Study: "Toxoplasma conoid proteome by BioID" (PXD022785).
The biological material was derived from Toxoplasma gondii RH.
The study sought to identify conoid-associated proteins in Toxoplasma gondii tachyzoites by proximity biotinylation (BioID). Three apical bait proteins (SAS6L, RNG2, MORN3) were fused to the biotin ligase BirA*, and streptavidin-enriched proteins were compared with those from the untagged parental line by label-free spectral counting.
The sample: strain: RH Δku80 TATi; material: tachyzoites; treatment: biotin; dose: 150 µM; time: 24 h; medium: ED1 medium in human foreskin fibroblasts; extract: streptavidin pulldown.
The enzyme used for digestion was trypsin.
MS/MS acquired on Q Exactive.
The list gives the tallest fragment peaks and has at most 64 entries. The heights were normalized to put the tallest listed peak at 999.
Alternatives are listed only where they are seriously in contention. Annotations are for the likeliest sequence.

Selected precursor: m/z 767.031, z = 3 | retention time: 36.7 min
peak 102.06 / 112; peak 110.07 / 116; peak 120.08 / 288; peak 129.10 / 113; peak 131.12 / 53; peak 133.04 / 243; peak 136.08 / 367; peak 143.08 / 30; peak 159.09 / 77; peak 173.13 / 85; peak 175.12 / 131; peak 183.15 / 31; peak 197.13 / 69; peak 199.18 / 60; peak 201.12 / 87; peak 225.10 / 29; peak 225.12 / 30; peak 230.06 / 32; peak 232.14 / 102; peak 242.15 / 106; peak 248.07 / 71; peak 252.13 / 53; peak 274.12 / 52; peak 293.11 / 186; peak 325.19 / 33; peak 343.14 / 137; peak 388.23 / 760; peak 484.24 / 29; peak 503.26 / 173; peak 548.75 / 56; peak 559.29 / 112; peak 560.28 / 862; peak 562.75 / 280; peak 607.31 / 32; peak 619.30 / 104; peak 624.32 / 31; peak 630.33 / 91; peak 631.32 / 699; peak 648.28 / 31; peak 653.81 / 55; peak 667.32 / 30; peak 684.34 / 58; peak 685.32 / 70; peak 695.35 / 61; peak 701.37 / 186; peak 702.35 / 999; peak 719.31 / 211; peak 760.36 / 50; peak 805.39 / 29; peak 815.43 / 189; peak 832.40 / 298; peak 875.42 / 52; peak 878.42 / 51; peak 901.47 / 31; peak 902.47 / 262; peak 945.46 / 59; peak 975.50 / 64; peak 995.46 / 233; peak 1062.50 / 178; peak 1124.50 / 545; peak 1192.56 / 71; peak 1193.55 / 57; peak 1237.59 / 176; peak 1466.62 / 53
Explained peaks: y1+ = 175.12 | y2+ = 232.14 | y4+ = 388.23 | y5+ = 503.26 | y5++ = 252.13 | y6+ = 560.28 | y7+ = 631.32 | y8+ = 702.35 | y9+ = 815.43 | y10+ = 902.47 | y11+ = 1062.50 | b5+ = 648.28 | b6+ = 719.31 | b7+ = 832.40 | b8+ = 995.46 | b9+ = 1124.50 | b9++ = 562.75 | b10+ = 1237.59 | b10++ = 619.30 | y8-NH3+ = 685.32 | internal-AA = 143.08 | internal-SI-CO = 173.13 | internal-SI = 201.12 | internal-SH = 225.10 | internal-C[Carbamidomethyl]S-H2O = 230.06 | internal-C[Carbamidomethyl]S = 248.07 | internal-IC[Carbamidomethyl] = 274.12 | internal-YE = 293.11 | imm. E = 102.06 | imm. H = 110.07 | imm. F = 120.08 | imm. C(cam) = 133.04 | imm. Y = 136.08
Leading candidate: FFSHEAIYEIC[Carbamidomethyl]SIAAGN[Deamidated]GVGR
Estimated confidence: 99%
Could also be: none close
Modified residues: carbamidomethylation on C11 and deamidation on N17
Chemical formula: C102H151N27O32S
Calculated monoisotopic mass: 2298.0739 Da
Bonds covered: 15 of 20
From protein: phosphoglucomutase (alpha-D-glucose-1,6-bisphosphate-dependent) (BN1205_033350, A0A0F7USE7)
Position in protein: 91-111
Organism: Toxoplasma gondii
Observed mass: 2298.071 Da
Residues whose order the peaks leave open: F1-E5, G18-V19